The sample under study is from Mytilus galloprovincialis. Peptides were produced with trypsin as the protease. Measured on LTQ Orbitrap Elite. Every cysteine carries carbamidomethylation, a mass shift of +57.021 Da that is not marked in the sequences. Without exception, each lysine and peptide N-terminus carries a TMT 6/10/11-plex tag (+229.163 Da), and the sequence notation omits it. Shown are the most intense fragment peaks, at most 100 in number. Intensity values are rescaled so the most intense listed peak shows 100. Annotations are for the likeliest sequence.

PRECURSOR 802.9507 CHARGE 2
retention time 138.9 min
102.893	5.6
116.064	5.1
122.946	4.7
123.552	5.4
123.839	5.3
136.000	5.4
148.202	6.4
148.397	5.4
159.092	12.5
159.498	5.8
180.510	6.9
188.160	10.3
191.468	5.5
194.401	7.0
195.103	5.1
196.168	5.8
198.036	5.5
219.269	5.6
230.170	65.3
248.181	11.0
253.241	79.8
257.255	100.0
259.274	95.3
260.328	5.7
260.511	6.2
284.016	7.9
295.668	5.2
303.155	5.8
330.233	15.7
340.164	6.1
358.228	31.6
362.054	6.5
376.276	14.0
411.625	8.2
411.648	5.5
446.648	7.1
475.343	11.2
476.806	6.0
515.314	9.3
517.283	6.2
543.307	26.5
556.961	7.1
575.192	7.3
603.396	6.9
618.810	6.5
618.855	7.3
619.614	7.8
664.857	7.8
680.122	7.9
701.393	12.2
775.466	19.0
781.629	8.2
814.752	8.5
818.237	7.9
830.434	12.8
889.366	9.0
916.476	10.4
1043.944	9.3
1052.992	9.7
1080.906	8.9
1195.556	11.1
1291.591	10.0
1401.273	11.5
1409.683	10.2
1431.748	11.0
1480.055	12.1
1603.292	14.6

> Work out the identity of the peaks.
y1 = 376.276 | y2 = 475.343 | y4 = 775.466 | b1 = 358.228 | b3 = 543.307 | b5 = 830.434 | a1 = 330.233 | a3 = 515.314 | imm. W = 159.092 | whole tag = 230.170

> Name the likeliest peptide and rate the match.
QANWTNWVK
Confidence: 95%

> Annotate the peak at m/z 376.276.
Identity of m/z 376.276: y1 - the last residue (K), charge 1+.

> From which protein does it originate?
Switch-associated protein 70 (MGAL_10B036835, A0A8B6D610), residues 208 to 216; it is shared, with other genes numbering 2.

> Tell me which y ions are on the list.
y1, y2 and y4.